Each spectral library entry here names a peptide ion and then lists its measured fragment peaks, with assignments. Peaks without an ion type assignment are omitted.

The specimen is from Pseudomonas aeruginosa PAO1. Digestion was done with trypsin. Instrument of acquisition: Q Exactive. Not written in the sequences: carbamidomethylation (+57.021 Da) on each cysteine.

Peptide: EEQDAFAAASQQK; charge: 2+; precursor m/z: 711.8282
216.097 [0.11] <internal SQ>
231.097 [0.10] <a2>
241.081 [0.15] <b2-H2O>
244.092 [0.20] <internal QD>
258.146 [0.11] <y2-NH3>
275.171 [0.12] <y2>
315.129 [0.11] <internal QDA>
369.140 [0.40] <b3-H2O>
484.167 [0.61] <b4-H2O>
490.262 [0.47] <y4>
555.203 [0.16] <b5-H2O>
561.301 [0.17] <y5>
632.338 [0.55] <y6>
703.371 [1.00] <y7>
850.439 [0.46] <y8>
ID confidence: 99%

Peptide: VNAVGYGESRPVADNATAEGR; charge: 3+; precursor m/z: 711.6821
158.092 [0.03] <y1-NH3>
175.119 [0.04] <y1>
186.087 [0.04] <internal NA>
187.072 [0.04] <internal GE>
197.092 [0.06] <b2-NH3>
214.118 [0.54] <b2>
232.141 [0.16] <y2>
268.128 [0.04] <b3-NH3>
285.155 [0.68] <b3>
672.330 [0.06] <y13++>
718.343 [0.18] <y7>
736.855 [0.05] <y14++>
765.373 [0.31] <b15++>
846.903 [0.14] <y16++>
847.405 [0.19] <y16++ M+1>
875.408 [0.85] <y17++>
875.909 [1.00] <y17++ M+1>
924.948 [0.21] <y18++>
960.454 [0.36] <y19++>
1017.495 [0.07] <y20++>
1100.532 [0.12] <y11>
ID confidence: 99%